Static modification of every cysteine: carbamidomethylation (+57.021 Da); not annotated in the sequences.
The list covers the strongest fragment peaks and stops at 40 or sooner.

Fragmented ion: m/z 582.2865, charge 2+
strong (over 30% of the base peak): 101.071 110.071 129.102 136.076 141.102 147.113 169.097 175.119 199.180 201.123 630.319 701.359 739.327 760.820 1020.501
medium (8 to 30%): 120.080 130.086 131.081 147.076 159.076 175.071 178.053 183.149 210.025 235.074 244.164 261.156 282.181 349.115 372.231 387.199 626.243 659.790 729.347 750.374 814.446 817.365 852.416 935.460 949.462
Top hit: DINAYNGATPK, probability 80%
Observed mass: 1162.558 Da
Peak annotations: 147.113 is y1 | 244.164 is y2 | 750.374 is y7 | 935.460 is y9 | 129.102 is y1-H2O | 130.086 is y1-NH3 | 201.123 is a2 | 136.076 is Imm-Y

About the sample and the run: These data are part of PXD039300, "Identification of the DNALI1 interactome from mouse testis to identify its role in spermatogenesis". Sample species: Mus musculus. The sample: material: testis; genotype: wild type; treatment: anti-DNALI1 immunoprecipitation; extract: anti-DNALI1 immunoprecipitate; method: Orbitrap Fusion HCD DDA. Protein cleavage by trypsin. Where isotope peaks gave a fragment's charge, it was converted to its singly charged m/z.